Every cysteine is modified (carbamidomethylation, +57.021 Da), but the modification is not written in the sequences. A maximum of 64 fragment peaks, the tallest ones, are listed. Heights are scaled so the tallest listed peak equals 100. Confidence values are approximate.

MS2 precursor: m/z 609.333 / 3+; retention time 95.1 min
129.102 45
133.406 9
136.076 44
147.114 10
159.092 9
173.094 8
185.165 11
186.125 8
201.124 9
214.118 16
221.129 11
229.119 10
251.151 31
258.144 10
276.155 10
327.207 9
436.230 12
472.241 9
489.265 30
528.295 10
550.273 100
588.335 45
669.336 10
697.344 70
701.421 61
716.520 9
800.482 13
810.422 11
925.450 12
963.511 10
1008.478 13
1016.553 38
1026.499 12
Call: HLGQNFIDTVLVNVEK
How sure: 99%
Modifications: none
Formula: C82H132N22O25
Calculated mass: 1824.9734 Da
Intensity explained: 80%
Bonds covered: 12 of 15
Precursor neutral mass: 1824.977 Da
Order not shown by the fragments: H1-L2, G3-Q4, N13-V14
Explained peaks: y1-H2O 129.102, y1 147.114, internal-VN-CO 186.125, internal-TV 201.124, internal-VN 214.118, internal-ID 229.119, b2 251.151, y2-H2O 258.144, y2 276.155, b4 436.230, y4-NH3 472.241, y4 489.265, b5 550.273, y5 588.335, b6 697.344, y6 701.421, y7 800.482, b7 810.422, b8 925.450, b9-H2O 1008.478, y9 1016.553, b9 1026.499

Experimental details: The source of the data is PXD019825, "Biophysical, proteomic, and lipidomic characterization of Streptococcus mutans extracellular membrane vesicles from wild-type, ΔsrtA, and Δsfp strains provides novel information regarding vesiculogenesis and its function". The sample material stems from Streptococcus mutans serotype C. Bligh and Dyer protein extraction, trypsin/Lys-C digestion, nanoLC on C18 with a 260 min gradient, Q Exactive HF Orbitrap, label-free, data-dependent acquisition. Sample details: material: cytoplasmic membrane; medium: Terleckyj defined medium; genotype: srtA deletion. Enzyme: trypsin. The peptides were measured on Q Exactive HF.